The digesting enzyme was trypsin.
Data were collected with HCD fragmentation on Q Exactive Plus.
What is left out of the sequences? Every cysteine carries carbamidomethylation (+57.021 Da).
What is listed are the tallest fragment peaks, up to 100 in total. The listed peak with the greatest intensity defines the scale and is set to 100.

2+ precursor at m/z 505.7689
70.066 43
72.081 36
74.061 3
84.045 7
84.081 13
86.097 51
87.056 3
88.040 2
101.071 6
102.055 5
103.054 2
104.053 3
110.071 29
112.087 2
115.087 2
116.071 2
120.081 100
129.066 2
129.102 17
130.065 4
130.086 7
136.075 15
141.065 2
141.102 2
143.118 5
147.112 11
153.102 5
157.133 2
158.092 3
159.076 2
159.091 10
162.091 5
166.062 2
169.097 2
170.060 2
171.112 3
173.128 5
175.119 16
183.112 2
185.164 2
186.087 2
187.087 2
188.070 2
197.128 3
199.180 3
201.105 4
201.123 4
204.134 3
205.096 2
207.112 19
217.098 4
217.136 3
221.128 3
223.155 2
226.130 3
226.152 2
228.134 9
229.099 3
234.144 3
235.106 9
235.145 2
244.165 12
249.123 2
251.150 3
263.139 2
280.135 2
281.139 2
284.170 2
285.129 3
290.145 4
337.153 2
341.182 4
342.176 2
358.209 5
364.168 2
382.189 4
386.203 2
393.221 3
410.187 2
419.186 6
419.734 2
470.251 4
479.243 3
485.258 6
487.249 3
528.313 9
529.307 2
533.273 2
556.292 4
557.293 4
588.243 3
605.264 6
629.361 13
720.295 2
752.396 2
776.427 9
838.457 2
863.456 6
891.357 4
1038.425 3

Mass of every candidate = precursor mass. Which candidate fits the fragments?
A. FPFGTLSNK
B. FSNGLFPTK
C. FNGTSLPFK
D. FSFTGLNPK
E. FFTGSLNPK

D, sequence FSFTGLNPK. How many b and y ions does each candidate match? 2 for A, 4 for B, 2 for C, 8 for D and 4 for E.

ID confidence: very strong, 99%
Peak annotations: imm(F) = 120.081; imm(L/I) = 86.097; imm(P) = 70.066; a2+ = 207.112; y1-H2O+ = 129.102; y6+ = 629.361; imm(K-NH3) = 84.081; y2+ = 244.165; y1+ = 147.112; y5+ = 528.313; internal LN = 228.134; y7+ = 776.427; b2+ = 235.106; y1-NH3+ = 130.086; y8+ = 863.456; y3+ = 358.209; internal GL-CO = 143.118; b2-H2O+ = 217.098; y3-NH3+ = 341.182; imm(N) = 87.056; internal FT-CO = 221.128; imm(T) = 74.061; internal GL = 171.112; y2-H2O+ = 226.152; internal TGLN = 386.203; internal FT = 249.123; internal TG-H2O = 141.065; internal TG = 159.076; b3-H2O+ = 364.168